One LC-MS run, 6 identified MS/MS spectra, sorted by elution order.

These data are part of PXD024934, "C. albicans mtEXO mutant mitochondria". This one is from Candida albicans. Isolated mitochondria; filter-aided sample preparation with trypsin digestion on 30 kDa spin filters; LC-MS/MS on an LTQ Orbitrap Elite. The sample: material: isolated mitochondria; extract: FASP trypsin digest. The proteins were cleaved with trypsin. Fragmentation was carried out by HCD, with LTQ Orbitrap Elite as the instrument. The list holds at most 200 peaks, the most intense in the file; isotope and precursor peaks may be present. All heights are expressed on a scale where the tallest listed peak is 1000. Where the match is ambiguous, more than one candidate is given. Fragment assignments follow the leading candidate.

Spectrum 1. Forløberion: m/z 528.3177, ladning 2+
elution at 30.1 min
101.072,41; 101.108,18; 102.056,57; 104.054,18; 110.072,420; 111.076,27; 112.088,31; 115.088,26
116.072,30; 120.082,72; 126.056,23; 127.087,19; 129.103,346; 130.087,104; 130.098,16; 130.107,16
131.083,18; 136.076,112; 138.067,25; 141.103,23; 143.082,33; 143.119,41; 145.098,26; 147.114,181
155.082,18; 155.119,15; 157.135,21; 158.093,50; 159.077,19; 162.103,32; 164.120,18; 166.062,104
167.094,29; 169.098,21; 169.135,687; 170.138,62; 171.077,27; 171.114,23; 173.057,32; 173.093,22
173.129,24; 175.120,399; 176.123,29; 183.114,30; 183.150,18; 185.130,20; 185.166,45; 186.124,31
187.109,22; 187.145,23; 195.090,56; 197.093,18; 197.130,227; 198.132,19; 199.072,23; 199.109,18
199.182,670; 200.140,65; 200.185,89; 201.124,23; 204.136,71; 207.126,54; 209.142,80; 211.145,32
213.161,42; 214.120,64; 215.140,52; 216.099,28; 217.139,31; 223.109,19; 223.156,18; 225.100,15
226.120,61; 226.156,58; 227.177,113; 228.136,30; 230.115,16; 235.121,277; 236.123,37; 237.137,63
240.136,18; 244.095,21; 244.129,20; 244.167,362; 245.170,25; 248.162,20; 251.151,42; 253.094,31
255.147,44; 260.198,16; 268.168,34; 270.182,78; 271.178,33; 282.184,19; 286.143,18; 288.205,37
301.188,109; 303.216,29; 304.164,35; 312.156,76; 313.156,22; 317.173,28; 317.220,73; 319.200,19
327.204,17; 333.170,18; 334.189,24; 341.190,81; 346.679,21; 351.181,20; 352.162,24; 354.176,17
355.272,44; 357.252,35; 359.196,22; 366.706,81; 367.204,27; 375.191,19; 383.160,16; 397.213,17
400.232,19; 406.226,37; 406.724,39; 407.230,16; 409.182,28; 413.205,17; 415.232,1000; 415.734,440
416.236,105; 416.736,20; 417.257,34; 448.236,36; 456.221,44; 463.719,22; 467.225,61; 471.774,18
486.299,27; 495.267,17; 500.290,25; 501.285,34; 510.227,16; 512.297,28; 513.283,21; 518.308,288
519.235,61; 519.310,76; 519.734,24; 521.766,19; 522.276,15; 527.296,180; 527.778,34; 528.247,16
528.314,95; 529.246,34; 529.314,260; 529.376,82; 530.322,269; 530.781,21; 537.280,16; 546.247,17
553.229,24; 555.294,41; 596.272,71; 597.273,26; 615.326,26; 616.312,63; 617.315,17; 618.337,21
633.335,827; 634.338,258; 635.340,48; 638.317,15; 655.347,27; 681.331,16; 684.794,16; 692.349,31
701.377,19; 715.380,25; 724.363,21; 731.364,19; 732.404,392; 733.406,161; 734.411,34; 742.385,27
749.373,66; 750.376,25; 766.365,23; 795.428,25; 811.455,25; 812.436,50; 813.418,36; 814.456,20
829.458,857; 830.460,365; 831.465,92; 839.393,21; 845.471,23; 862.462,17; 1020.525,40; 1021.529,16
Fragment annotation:
- 101.108: K immonium
- 112.088: R-17 immonium
- 158.093: y1-17
- 169.135: int PV-28
- 170.138: int PV-28+i
- 175.120: y1
- 176.123: y1+i
- 183.150: int IP-28
- 197.130: int PV
- 198.132: int PV+i
- 199.182: a2
- 200.185: a2+i
- 211.145: int IP
- 216.099: int TN
- 227.177: b2
- 303.216: y2
- 312.156: int PVD
- 313.156: int PVD+i
- 317.173: y5^2
- 366.706: y6^2
- 367.204: y6^2+i
- 400.232: y3-17
- 406.226: y7-18^2
- 406.724: y7-18^2+i
- 407.230: y7-18^2+2i
- 413.205: int PVDT
- 415.232: y7^2
- 415.734: y7^2+i
- 416.236: y7^2+2i
- 416.736: y7^2+3i
- 417.257: y3
- 471.774: y8^2
- 501.285: y4-17
- 518.308: y4
- 519.310: y4+i
- 528.314: p^2
- 615.326: y5-18
- 616.312: y5-17
- 617.315: y5-17+i
- 633.335: y5
- 634.338: y5+i
- 635.340: y5+2i
- 655.347: int PVDTNK
- 715.380: y6-17
- 732.404: y6
- 733.406: y6+i
- 734.411: y6+2i
- 811.455: y7-18
- 812.436: y7-17
- 829.458: y7
- 830.460: y7+i
- 831.465: y7+2i
Sequence: LIPVDTNKR - 99%

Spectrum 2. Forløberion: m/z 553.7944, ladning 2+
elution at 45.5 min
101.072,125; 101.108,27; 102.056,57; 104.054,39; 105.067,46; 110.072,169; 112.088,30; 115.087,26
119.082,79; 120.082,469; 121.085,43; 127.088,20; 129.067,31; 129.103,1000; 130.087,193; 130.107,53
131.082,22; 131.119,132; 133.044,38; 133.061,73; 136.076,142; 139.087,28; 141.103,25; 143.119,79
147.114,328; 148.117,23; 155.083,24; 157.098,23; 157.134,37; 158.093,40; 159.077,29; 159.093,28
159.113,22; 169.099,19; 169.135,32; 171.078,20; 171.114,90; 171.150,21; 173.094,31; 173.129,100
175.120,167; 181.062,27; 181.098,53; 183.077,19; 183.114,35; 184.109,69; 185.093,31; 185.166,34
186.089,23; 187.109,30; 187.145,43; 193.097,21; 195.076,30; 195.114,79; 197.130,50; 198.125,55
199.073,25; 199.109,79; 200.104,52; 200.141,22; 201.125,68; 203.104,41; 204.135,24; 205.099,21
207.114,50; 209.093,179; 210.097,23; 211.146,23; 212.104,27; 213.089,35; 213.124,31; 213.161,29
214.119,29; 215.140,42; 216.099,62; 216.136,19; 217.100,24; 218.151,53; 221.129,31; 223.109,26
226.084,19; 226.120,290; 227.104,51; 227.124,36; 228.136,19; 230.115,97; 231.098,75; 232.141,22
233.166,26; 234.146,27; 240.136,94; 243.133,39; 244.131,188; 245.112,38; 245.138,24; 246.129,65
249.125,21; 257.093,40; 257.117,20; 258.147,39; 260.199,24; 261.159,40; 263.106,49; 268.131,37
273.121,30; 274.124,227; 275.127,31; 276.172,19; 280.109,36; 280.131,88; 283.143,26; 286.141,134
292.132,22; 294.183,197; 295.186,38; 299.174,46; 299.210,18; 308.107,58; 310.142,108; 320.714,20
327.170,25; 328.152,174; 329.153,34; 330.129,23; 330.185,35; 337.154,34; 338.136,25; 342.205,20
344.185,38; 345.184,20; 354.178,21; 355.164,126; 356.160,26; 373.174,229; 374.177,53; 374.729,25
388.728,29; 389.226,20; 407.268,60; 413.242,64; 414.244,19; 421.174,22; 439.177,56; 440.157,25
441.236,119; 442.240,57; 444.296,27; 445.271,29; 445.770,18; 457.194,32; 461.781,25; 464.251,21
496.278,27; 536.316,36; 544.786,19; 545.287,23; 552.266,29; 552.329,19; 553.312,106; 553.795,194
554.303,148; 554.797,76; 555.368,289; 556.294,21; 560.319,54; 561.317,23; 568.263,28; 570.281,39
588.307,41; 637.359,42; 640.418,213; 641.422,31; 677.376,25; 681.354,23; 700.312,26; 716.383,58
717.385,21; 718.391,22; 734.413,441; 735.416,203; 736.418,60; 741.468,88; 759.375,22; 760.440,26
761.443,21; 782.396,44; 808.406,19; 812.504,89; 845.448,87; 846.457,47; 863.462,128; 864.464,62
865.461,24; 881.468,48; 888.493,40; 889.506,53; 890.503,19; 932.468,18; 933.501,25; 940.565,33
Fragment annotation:
- 101.108: K immonium
- 102.056: E immonium
- 120.082: F immonium
- 121.085: F immonium+i
- 129.103: y1-18
- 130.087: y1-17
- 130.107: y1-18+i
- 147.114: y1
- 148.117: y1+i
- 216.136: a2
- 226.120: b2-18
- 227.104: b2-17
- 227.124: b2-18+i
- 244.131: b2
- 276.172: y2-18
- 286.141: b5^2
- 294.183: y2
- 295.186: y2+i
- 310.142: int EPT-18
- 328.152: int EPT
- 329.153: int EPT+i
- 344.185: int TEI
- 355.164: b3-18
- 373.174: b3
- 374.177: b3+i
- 407.268: y3
- 441.236: int PTEI
- 442.240: int PTEI+i
- 457.194: int EPTE
- 496.278: y8^2
- 536.316: y4
- 544.786: p-18^2
- 545.287: p-18^2+i
- 553.795: p^2
- 588.307: int PTEIF
- 637.359: y5
- 700.312: b6
- 734.413: y6
- 735.416: y6+i
- 736.418: y6+2i
- 845.448: y7-18
- 846.457: y7-18+i
- 863.462: y7
- 864.464: y7+i
- 865.461: y7+2i
Sequence: DKEPTEIFK - 99%

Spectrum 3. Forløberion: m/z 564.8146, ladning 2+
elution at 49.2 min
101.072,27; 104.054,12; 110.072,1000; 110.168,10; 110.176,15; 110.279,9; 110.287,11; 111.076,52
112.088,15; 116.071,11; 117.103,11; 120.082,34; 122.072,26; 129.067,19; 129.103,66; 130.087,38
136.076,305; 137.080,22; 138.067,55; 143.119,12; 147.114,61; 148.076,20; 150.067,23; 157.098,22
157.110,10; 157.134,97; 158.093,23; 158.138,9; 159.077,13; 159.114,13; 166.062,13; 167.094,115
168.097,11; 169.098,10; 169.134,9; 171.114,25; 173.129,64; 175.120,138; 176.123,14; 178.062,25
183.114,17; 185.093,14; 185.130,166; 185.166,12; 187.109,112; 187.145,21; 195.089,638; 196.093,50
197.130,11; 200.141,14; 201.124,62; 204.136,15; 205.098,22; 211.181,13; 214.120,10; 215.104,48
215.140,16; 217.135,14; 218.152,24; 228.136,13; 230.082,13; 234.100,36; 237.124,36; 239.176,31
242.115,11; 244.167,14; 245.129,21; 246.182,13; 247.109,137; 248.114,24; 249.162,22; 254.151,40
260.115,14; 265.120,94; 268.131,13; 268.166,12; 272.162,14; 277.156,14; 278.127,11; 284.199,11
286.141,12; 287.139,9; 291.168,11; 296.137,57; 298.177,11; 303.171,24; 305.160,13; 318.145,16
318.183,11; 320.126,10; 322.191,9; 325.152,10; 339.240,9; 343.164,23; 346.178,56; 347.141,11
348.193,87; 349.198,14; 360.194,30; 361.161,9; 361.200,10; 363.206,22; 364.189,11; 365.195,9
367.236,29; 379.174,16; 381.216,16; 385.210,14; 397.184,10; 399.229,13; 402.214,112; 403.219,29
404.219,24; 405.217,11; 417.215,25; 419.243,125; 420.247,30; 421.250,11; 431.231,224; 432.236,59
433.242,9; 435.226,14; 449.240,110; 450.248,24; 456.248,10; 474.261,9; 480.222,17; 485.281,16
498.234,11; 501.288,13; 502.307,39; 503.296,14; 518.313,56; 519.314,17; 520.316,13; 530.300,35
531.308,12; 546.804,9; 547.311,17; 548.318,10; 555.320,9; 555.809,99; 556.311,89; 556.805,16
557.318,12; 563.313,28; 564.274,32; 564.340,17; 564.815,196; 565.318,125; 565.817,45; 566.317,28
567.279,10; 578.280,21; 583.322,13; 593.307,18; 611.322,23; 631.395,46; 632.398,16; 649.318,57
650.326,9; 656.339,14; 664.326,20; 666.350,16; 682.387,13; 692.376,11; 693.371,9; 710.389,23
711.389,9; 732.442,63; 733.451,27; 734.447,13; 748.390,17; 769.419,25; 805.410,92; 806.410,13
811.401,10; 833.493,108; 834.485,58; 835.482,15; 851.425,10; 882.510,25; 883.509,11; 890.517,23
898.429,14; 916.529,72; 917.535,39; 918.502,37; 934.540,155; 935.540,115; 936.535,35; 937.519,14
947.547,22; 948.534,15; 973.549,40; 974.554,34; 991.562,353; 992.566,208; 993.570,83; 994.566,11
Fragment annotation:
- 110.072: H immonium
- 112.088: R-17 immonium
- 120.082: F immonium
- 157.110: y1-18
- 158.093: y1-17
- 159.077: int GT
- 167.094: a2
- 168.097: a2+i
- 169.134: int VP-28
- 175.120: y1
- 176.123: y1+i
- 187.145: int TI-28
- 195.089: b2
- 196.093: b2+i
- 197.130: int VP
- 215.140: int TI
- 217.135: int PF-28
- 245.129: int PF
- 278.127: b3-18
- 296.137: b3
- 305.160: y2-17
- 322.191: y2
- 379.174: b4-18
- 397.184: b4
- 402.214: y3-17
- 403.219: y3-17+i
- 419.243: y3
- 420.247: y3+i
- 421.250: y3+2i
- 480.222: b5-18
- 498.234: b5
- 501.288: y4-17
- 518.313: y4
- 519.314: y4+i
- 555.809: p-18^2
- 556.311: p-18^2+i
- 564.815: p^2
- 565.318: p^2+i
- 565.817: p^2+2i
- 566.317: p^2+3i
- 583.322: a6
- 593.307: b6-18
- 611.322: b6
- 631.395: y5
- 632.398: y5+i
- 692.376: b7-18
- 710.389: b7
- 711.389: b7+i
- 732.442: y6
- 733.451: y6+i
- 833.493: y7
- 916.529: y8-18
- 917.535: y8-18+i
- 934.540: y8
- 935.540: y8+i
- 973.549: y9-18
- 974.554: y9-18+i
- 991.562: y9
- 992.566: y9+i
- 993.570: y9+2i
- 994.566: y9+3i
Sequence: HGTTTIVPFR - 99%

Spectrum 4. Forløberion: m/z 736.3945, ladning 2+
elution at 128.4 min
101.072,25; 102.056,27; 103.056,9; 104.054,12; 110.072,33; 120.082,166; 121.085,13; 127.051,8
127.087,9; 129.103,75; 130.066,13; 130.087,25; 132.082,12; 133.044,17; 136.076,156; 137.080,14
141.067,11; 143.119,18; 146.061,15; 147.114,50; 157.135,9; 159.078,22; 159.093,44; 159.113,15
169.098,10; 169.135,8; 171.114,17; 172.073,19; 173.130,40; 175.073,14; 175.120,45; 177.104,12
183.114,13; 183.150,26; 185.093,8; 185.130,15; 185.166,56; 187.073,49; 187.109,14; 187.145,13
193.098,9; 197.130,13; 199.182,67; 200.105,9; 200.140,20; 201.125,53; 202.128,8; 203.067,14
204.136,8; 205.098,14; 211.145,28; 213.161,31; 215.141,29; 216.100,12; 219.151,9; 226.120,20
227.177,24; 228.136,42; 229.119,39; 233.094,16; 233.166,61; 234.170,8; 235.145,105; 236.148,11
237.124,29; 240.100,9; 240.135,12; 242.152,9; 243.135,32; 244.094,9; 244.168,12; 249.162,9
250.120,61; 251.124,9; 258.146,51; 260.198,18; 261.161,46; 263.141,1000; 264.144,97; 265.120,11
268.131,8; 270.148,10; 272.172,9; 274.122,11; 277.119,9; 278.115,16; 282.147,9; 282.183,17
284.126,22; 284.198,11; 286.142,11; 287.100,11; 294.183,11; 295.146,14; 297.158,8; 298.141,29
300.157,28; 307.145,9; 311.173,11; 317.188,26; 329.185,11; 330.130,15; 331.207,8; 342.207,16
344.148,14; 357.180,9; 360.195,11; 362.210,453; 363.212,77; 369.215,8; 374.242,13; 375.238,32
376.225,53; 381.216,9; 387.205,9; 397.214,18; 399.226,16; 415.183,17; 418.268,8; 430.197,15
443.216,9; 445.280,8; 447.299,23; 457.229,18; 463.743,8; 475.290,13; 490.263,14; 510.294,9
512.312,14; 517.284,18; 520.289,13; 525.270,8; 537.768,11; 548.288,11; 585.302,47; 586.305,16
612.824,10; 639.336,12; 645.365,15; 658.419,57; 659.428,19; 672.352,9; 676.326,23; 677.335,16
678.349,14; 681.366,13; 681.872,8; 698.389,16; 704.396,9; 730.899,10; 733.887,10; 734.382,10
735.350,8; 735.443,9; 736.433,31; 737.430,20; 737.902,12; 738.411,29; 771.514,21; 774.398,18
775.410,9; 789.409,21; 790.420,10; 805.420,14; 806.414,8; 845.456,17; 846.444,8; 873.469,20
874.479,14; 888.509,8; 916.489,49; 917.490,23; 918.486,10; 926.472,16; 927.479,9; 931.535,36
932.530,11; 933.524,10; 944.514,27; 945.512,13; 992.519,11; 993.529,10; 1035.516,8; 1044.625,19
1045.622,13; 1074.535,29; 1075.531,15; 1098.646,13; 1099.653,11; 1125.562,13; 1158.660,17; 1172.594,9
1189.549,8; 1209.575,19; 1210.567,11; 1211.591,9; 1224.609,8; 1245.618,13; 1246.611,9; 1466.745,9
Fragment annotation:
- 102.056: E immonium
- 129.103: y1-18
- 130.087: y1-17
- 147.114: y1
- 159.078: a2
- 187.073: b2
- 260.198: y2
- 282.147: b3-18
- 300.157: b3
- 374.242: y3
- 415.183: b4
- 445.280: y4
- 520.289: y10-18^2
- 645.365: y6
- 698.389: b7
- 774.398: y7
- 873.469: y8
- 874.479: y8+i
- 944.514: y9
- 945.512: y9+i
Sequence: GELDIAVEEAANLK - 90%

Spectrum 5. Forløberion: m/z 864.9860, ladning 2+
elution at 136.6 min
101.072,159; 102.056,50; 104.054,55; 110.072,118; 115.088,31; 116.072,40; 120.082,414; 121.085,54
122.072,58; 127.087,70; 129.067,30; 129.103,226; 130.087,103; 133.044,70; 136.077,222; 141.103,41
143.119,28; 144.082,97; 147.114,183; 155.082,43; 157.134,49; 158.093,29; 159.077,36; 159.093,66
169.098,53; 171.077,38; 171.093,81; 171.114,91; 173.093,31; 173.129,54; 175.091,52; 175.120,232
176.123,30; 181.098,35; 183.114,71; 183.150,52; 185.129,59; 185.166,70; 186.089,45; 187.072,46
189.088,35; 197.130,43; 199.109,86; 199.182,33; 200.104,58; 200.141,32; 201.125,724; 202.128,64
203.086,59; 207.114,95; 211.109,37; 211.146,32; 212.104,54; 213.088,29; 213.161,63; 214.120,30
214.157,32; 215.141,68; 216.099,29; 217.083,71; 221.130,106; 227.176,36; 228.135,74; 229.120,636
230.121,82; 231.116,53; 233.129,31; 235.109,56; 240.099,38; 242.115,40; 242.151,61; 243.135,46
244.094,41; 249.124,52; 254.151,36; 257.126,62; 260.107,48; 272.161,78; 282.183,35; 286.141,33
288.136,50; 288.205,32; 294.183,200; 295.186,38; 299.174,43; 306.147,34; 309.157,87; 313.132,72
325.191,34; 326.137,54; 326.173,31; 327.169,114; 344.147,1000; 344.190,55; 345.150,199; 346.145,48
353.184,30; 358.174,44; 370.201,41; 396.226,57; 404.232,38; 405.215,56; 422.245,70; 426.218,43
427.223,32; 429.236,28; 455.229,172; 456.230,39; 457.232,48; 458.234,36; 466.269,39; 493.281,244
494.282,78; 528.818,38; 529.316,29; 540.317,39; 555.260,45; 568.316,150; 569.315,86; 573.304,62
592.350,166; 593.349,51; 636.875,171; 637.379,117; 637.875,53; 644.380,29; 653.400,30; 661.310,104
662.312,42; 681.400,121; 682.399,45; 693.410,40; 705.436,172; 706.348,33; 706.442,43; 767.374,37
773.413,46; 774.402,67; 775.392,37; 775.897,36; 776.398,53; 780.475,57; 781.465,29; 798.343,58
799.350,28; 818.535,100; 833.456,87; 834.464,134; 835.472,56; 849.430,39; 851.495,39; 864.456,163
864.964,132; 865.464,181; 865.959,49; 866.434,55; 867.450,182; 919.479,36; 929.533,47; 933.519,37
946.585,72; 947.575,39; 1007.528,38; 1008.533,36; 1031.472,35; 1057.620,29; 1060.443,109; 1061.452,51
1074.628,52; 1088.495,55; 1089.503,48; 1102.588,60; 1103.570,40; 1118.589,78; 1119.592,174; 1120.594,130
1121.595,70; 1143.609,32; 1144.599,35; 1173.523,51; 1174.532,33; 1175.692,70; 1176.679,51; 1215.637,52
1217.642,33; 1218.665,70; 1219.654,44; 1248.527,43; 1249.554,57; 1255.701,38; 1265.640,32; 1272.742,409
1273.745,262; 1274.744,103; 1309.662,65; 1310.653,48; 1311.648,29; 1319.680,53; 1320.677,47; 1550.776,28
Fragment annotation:
- 101.072: Q immonium
- 120.082: F immonium
- 121.085: F immonium+i
- 129.103: y1-18
- 130.087: y1-17
- 143.119: int VA-28
- 147.114: y1
- 171.114: int VA
- 181.098: int PT-18
- 183.150: int LP-28
- 185.166: int LV-28
- 199.109: int PT
- 199.182: int IL-28
- 200.104: int AQ
- 201.125: a2
- 202.128: a2+i
- 211.109: b2-18
- 211.146: int LP
- 213.161: int LV
- 214.157: int QI-28
- 227.176: int IL
- 229.120: b2
- 230.121: b2+i
- 242.151: int QI
- 257.126: int QQ
- 294.183: y2
- 295.186: y2+i
- 299.174: int VAQ
- 309.157: int PTQ-18
- 326.137: b3-18
- 326.173: int DLP
- 327.169: int PTQ
- 344.147: b3
- 345.150: b3+i
- 358.174: int TQQ
- 404.232: y3-18
- 405.215: y3-17
- 422.245: y3
- 427.223: int DLPT
- 429.236: a4
- 455.229: int PTQQ
- 456.230: int PTQQ+i
- 457.232: b4
- 493.281: y4
- 494.282: y4+i
- 568.316: int PTQQI
- 569.315: int PTQQI+i
- 592.350: y5
- 593.349: y5+i
- 636.875: y11^2
- 637.379: y11^2+i
- 637.875: y11^2+2i
- 681.400: int PTQQIL
- 682.399: int PTQQIL+i
- 693.410: y12^2
- 705.436: y6
- 706.442: y6+i
- 946.585: y8
- 1057.620: y9-17
- 1074.628: y9
- 1175.692: y10
- 1255.701: y11-17
- 1272.742: y11
- 1273.745: y11+i
- 1274.744: y11+2i
Sequence: DLDLPTQQILVAQFK - 99%

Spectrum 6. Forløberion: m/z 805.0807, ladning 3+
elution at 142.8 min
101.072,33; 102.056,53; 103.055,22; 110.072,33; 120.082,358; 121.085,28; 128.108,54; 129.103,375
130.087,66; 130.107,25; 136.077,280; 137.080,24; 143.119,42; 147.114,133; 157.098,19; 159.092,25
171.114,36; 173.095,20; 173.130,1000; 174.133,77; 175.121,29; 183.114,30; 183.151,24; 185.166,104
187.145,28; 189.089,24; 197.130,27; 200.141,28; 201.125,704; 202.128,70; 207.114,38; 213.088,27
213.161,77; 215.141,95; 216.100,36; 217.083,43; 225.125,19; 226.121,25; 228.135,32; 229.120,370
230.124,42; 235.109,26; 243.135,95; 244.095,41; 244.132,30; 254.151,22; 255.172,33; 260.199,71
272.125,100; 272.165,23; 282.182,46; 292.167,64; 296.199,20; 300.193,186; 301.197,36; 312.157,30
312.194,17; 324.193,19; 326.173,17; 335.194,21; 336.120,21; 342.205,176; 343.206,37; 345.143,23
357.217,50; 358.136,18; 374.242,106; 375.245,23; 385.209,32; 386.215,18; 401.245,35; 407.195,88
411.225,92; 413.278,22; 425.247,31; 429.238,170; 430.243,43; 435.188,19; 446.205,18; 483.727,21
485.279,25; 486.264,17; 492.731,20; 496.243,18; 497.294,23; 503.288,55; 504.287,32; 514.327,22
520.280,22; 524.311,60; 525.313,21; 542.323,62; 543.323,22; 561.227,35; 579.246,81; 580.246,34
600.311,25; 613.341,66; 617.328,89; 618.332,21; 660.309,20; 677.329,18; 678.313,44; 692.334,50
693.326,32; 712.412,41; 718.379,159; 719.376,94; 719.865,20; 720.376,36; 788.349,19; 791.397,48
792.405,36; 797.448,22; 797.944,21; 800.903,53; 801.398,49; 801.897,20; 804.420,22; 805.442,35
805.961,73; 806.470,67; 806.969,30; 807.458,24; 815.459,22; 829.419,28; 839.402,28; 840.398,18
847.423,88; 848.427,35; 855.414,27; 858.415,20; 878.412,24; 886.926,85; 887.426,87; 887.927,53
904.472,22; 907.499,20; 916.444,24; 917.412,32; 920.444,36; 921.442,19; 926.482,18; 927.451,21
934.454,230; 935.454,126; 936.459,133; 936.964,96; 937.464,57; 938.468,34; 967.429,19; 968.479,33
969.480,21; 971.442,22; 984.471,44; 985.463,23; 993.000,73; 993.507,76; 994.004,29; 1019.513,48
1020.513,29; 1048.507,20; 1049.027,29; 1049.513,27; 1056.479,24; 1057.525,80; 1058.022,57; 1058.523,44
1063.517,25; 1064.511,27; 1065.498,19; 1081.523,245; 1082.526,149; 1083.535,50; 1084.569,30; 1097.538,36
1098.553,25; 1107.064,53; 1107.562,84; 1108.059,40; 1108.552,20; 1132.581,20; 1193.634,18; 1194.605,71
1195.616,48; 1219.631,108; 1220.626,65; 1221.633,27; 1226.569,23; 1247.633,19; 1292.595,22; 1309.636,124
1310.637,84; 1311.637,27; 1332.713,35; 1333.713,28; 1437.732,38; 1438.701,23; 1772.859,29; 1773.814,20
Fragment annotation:
- 102.056: E immonium
- 120.082: F immonium
- 121.085: F immonium+i
- 129.103: y1-18
- 130.087: y1-17
- 130.107: y1-18+i
- 136.077: Y immonium
- 137.080: Y immonium+i
- 147.114: y1
- 157.098: int VG
- 173.130: a2
- 174.133: a2+i
- 183.114: b2-18
- 185.166: int IV-28
- 189.089: int SE-28
- 200.141: int NL-28
- 201.125: b2
- 202.128: b2+i
- 207.114: int FS-28
- 213.161: int IV
- 215.141: int EL-28
- 216.100: int TN
- 217.083: int SE
- 225.125: int EL-18
- 228.135: int NL
- 229.120: int VE
- 230.124: int VE+i
- 235.109: int FS
- 243.135: int EL
- 244.095: int NE
- 244.132: int KD
- 260.199: y2
- 272.125: int VGD
- 282.182: b3-18
- 292.167: int YK
- 300.193: b3
- 301.197: b3+i
- 324.193: int IVE-18
- 336.120: int GDY
- 342.205: int IVE
- 343.206: int IVE+i
- 345.143: int ETN
- 357.217: y3-17
- 358.136: int NEN
- 374.242: y3
- 375.245: y3+i
- 385.209: int LVGD
- 386.215: int LVGD+i
- 401.245: a4
- 407.195: int DYK
- 411.225: b4-18
- 429.238: b4
- 430.243: b4+i
- 435.188: int VGDY
- 485.279: y4-18
- 486.264: y4-17
- 503.288: y4
- 504.287: int KDIF
- 514.327: a5
- 520.280: int YKDI
- 524.311: b5-18
- 525.313: b5-18+i
- 542.323: b5
- 543.323: b5+i
- 617.328: y5
- 618.332: y5+i
- 718.379: y6
- 719.376: y6+i
- 720.376: y6+2i
- 800.903: y13^2
- 801.398: y13^2+i
- 801.897: y13^2+2i
- 847.423: y7
- 848.427: y7+i
- 858.415: y14^2
- 878.412: y15-17^2
- 886.926: y15^2
- 887.426: y15^2+i
- 887.927: y15^2+2i
- 916.444: y8-18
- 927.451: y16-18^2
- 934.454: y8
- 935.454: y8+i
- 936.459: y16^2
- 936.964: y16^2+i
- 937.464: y16^2+2i
- 993.000: y17^2
- 993.507: y17^2+i
- 994.004: y17^2+2i
- 1057.525: y18^2
- 1058.022: y18^2+i
- 1058.523: y18^2+2i
- 1063.517: y9-18
- 1064.511: y9-18+i
- 1081.523: y9
- 1082.526: y9+i
- 1083.535: y9+2i
- 1107.064: y19^2
- 1107.562: y19^2+i
- 1108.059: y19^2+2i
- 1108.552: y19^2+3i
- 1194.605: y10
- 1195.616: y10+i
- 1219.631: b11
- 1220.626: b11+i
- 1221.633: b11+2i
- 1309.636: y11
- 1310.637: y11+i
- 1311.637: y11+2i
- 1332.713: b12
- 1333.713: b12+i
- 1437.732: y12
- 1772.859: y15
Sequence: SIVELVGDYKDIFSETNENLK - 99%